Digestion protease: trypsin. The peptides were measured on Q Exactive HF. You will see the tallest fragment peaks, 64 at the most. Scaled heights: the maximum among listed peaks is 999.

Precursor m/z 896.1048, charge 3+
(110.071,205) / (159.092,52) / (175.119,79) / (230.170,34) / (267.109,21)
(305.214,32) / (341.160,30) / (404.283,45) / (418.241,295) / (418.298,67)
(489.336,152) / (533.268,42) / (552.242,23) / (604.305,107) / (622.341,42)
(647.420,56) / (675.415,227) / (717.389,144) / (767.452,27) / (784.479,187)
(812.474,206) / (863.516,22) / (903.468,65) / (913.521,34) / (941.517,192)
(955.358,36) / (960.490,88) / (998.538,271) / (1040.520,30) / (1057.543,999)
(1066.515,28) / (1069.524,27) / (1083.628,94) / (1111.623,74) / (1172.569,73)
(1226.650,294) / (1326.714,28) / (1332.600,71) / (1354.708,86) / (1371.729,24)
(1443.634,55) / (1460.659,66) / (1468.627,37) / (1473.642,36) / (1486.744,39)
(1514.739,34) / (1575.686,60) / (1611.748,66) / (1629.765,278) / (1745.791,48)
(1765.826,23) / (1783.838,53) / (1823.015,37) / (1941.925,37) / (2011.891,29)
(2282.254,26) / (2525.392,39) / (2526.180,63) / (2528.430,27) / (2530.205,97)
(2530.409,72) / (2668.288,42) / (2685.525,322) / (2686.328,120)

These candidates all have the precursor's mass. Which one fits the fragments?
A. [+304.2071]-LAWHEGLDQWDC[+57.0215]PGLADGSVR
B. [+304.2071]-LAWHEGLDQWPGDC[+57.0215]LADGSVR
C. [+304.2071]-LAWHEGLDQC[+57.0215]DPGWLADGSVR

Best fit: C

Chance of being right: 99%
Annotated peaks: 110.071: Imm-H, 159.092: Imm-W, 175.119: y1, 267.109: HE internal, 305.214: whole tag, 341.160: PGW internal, 418.241: y4, 418.298: b1, 489.336: b2, 533.268: y5, 604.305: y6, 647.420: a3, 675.415: b3, 717.389: y7, 784.479: a4, 812.474: b4, 903.468: y8, 913.521: a5, 941.517: b5, 960.490: y9, 998.538: b6, 1040.520: y10-NH3, 1057.543: y10, 1083.628: a7, 1111.623: b7, 1172.569: y11, 1226.650: b8, 1326.714: a9, 1332.600: y12, 1354.708: b9, 1443.634: y13-NH3, 1460.659: y13, 1486.744: a10, 1514.739: b10, 1575.686: y14, 1611.748: b11-H2O, 1629.765: b11, 1745.791: y16, 1765.826: b13-H2O, 1783.838: b13, 2011.891: y18